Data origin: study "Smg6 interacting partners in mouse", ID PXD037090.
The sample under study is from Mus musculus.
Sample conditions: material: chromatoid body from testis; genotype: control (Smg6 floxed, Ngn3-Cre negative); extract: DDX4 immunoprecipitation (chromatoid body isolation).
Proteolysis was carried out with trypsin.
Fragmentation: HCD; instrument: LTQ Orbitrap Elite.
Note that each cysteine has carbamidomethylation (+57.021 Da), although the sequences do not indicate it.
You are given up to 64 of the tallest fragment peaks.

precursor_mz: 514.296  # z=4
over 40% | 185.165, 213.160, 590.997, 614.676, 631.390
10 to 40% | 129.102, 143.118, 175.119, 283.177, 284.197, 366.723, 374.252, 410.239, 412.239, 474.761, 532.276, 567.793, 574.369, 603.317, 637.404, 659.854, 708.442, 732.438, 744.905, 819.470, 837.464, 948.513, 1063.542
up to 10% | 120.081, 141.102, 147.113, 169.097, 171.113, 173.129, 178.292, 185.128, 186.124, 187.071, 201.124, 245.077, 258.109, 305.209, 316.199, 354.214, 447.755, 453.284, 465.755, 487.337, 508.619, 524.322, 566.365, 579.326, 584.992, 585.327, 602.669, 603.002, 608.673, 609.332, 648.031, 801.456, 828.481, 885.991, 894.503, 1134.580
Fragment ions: 175.12 [y(1) +R], 374.25 [y(3) +AK], 487.34 [y(4) +I], 574.37 [y(5) +S], 631.39 [y(6) +G], 316.20 [y(6)^2], 732.44 [y(7) +T], 366.72 [y(7)^2], 819.47 [y(8) +S], 410.24 [y(8)^2], 948.51 [y(9) +E], 474.76 [y(9)^2], 1063.54 [y(10) +D], 532.28 [y(10)^2], 1134.58 [y(11) +A], 567.79 [y(11)^2], 603.32 [y(12)^2 +A], 659.85 [y(13)^2 +L], 744.91 [y(15)^2 +GI], 837.46 [y(17)^2 +GK], 885.99 [y(18)^2 +P], 591.00 [y(18)^3], 614.68 [y(19)^3 +A], 213.16 [b(2) +IV], 284.20 [b(3) +A], 566.37 [b(6) +PGK], 801.46 [y(8)-H2O], 465.76 [y(9)-H2O^2], 185.17 [a(2)], 141.10 [internal AP-CO], 143.12 [internal VA-CO], 169.10 [internal AP], 171.11 [internal VA], 173.13 [internal SI-CO], 185.13 [internal LA], 186.12 [internal GK], 187.07 [internal AD], 201.12 [internal SI], 245.08 [internal DE], 258.11 [internal AAD], 283.18 [internal PGK], 354.21 [internal APGK], 453.28 [internal PGKGI]
Top hit: IVAPGKGILAADESTGSIAKR
Assignment confidence: 99%
Next best: nothing close
Modifications: none; Monoisotopic mass: 2053.1532 Da; Explained intensity: 81%; Observed mass: 2053.155 Da